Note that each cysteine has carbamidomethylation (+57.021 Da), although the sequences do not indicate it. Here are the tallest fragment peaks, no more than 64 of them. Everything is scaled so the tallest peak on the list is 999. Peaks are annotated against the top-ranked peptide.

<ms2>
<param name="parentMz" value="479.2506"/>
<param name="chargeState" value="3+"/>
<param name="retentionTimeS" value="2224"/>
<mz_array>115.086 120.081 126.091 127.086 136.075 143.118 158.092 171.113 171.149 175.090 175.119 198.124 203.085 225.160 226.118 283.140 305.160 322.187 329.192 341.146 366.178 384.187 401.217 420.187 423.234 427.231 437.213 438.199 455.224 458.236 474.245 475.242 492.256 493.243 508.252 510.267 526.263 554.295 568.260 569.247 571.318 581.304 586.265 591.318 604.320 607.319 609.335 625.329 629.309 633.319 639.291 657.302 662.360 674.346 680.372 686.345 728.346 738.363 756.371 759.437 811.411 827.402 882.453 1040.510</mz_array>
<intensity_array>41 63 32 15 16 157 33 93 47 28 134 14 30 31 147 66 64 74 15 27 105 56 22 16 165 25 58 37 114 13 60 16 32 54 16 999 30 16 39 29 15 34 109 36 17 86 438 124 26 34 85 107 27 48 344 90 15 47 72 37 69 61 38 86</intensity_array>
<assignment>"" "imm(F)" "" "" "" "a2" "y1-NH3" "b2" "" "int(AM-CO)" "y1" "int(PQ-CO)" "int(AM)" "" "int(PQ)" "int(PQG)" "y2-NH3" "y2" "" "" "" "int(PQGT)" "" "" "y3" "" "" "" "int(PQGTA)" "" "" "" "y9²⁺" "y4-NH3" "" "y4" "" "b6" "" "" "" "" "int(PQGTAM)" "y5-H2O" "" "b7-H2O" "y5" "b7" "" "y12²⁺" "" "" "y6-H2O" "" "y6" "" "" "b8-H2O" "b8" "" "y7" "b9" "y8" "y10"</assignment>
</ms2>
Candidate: VAPQGTAMAVSTFR [firm]
Modifications: none
Molecular formula: C62H102N18O19S
Calculated monoisotopic mass: 1434.7289 Da
Precursor mass error: +0.7 ppm
Share of listed intensity explained: 77%
From protein: Complement component C8 gamma chain (C8G, P07360)
Location: 77-90
Taxon: Homo sapiens
Order not fixed by the main ion series: V1-A2, P3-Q4

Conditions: The sample analysed here came from Homo sapiens. These are HCD spectra.